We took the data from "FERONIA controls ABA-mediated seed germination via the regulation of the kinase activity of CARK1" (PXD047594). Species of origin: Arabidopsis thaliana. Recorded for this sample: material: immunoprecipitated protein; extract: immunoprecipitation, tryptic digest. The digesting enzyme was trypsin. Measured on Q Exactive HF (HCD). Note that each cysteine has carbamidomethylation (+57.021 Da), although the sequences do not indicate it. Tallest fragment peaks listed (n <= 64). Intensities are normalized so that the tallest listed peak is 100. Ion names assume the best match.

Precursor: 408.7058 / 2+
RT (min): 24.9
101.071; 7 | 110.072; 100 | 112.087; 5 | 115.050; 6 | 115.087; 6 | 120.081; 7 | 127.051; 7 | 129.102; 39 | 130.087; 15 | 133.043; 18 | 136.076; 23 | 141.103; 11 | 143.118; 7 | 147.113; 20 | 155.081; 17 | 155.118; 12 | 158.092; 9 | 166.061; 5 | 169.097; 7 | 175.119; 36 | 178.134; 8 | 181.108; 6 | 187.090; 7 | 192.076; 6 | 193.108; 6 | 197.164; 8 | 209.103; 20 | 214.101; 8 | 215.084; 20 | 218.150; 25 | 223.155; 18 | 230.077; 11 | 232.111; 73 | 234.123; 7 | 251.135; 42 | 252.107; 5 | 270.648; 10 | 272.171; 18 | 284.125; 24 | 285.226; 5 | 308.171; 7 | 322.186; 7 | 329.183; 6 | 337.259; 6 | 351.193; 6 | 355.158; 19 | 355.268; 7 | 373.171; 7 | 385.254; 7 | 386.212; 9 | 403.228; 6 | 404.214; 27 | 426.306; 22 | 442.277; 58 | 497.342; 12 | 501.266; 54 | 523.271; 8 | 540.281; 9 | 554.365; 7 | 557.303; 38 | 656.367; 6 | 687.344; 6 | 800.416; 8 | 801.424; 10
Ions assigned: 232.111 [a2] | 442.277 [y4] | 557.303 [y5] | 175.119 [y1] | 133.043 [a1] | 540.281 [y5-17] | 158.092 [y1-17] | 385.254 [y3] | 656.367 [y6] | 112.087 [immonium R-17]
Proposed sequence: CVDGPLR
Assignment confidence: 0.50
Other candidates: CVDGPIR (0.50)
I/L variants: identical fragment masses.
Precursor neutral mass: 815.397 Da